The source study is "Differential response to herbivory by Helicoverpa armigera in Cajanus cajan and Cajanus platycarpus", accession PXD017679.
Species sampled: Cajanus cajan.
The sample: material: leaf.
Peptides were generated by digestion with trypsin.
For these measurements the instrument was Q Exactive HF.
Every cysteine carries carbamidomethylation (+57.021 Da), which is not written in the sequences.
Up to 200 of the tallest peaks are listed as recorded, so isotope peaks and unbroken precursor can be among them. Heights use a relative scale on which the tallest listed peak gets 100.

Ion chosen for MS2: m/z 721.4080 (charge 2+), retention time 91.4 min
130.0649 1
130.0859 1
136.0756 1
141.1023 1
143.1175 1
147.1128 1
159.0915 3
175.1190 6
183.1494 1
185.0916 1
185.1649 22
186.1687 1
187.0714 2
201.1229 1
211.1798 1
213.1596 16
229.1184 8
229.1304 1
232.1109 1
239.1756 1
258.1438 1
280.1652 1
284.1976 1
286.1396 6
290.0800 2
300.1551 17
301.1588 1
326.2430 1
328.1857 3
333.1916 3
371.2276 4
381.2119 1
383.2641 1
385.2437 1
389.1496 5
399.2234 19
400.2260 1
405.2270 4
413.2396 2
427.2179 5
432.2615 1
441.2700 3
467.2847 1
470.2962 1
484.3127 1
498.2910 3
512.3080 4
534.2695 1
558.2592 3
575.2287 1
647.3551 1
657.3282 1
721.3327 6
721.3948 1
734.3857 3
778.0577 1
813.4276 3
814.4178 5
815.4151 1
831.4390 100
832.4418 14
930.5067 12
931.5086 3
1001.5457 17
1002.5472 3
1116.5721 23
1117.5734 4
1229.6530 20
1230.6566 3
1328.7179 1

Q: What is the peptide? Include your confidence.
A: LVIDAVPSIEMVR
Posterior probability: 99%

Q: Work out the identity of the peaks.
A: 831.44 y7; 1116.57 y10; 185.16 a2; 1229.65 y11; 399.22 int VIDA; 300.16 int IDA; 1001.55 y9; 213.16 b2; 832.44 y7 iso1; 930.51 y8; 229.12 int ID; 286.14 int DAV; 175.12 y1; 427.22 int PSIE; 814.42 y7-17; 1117.57 y10 iso1; 512.31 b5; 405.23 y3; 734.39 y6; 813.43 y7-18; 1230.66 y11 iso1; 328.19 int VID; 558.26 int PSIEM; 1002.55 y9 iso1; 931.51 y8 iso1; 441.27 b4; 187.07 int DA; 484.31 a5; 185.09 int PS; 647.36 y5; 534.27 y4; 201.12 int SI; 400.23 int VIDA iso1; 657.33 int PSIEMV; 1328.72 y12; 326.24 b3; 815.42 y7-17 iso1; 301.16 int IDA iso1; 186.17 a2 iso1

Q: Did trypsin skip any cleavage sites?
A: There are none.

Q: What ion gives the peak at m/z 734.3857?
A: mz=734.3857; ion=y6; description=the last 6 residues (SIEMVR), charge 1+

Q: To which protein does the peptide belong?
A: glutamate-1-semialdehyde 2,1-aminomutase (KK1_024459, A0A151SFI4), residues 142 to 154.